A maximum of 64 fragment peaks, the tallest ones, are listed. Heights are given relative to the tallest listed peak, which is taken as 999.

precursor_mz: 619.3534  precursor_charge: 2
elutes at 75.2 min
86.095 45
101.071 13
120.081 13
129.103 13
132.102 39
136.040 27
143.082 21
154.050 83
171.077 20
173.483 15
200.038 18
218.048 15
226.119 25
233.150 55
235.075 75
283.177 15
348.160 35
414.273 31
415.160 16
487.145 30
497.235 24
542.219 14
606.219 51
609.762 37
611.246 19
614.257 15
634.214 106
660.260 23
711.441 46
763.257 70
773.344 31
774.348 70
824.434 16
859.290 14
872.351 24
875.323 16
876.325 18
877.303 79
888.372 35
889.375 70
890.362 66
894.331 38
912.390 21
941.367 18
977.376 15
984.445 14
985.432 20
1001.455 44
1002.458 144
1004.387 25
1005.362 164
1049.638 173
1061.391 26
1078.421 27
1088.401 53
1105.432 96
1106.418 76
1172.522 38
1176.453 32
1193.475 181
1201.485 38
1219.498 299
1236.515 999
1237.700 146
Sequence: GMPGALPSLPGKI
How sure: high, 90%
Modifications: none; Error: +1.8 ppm; Bonds covered: 4 of 12; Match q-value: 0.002; Protein: Mitochondrial import receptor subunit TOM22 homolog (TOMM22, Q9NS69); Protein's organism: Homo sapiens
Marked peaks: 132.102: y1; 414.273: y4; 711.441: y7; 1049.638: y11; 824.434: b9; 1237.700: p; 86.095: imm(L/I)

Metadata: The sample under study is from Homo sapiens. Sample conditions: run type: fraction series; strain: SK-N-MC expressing HLA-A*02:01; material: cells; health: Ewing sarcoma; treatment: untreated; extract: HLA class I peptides (bb7.2 immunoprecipitation); fraction: 6. Undigested sample; no protease applied. These spectra were measured on Orbitrap Fusion.